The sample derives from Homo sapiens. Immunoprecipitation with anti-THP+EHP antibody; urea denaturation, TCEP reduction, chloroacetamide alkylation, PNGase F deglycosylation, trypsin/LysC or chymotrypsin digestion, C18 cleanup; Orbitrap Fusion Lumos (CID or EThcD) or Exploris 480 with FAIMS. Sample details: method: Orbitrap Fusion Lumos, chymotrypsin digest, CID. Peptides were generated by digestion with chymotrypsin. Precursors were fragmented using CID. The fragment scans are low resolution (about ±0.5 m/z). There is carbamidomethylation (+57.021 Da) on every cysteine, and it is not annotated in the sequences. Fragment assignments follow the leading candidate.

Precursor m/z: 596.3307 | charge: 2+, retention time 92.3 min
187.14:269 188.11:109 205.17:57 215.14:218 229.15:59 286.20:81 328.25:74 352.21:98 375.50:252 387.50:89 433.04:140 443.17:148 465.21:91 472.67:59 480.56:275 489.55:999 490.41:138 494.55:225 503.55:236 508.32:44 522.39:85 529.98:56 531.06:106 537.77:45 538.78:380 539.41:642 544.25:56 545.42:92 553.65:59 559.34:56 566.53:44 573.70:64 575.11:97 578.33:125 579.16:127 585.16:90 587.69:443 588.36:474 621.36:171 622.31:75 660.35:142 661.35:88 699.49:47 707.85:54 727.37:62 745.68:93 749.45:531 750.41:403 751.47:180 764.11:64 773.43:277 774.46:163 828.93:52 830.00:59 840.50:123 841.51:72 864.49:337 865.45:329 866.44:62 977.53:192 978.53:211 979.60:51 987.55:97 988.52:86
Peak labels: {"205.17": "y1 +W", "352.21": "y2 +F", "465.21": "y3 +L", "621.36": "y4 +R", "749.45": "y5 +K", "375.50": "y5^2", "864.49": "y6 +D", "433.04": "y6^2", "977.53": "y7 +L", "489.55": "y7^2", "538.78": "y8^2 +V", "215.14": "b2 +DV", "328.25": "b3 +L", "443.17": "b4 +D", "286.20": "b5^2 +K", "727.37": "b6 +R", "840.50": "b7 +L", "987.55": "b8 +F", "699.49": "a6", "187.14": "a2 or y1-H2O", "587.69": "p-H2O^2", "622.31": "y4 13C", "841.51": "b7 13C"}
Proposed sequence: DVLDKRLFW (very strong)
Modified residues: none; Bond coverage: 8 of 8; Protein match: Pro-epidermal growth factor (EGF, P01133); Position in protein: 208-216; Precursor neutral mass: 1190.647 Da; Stretches of unproven order: none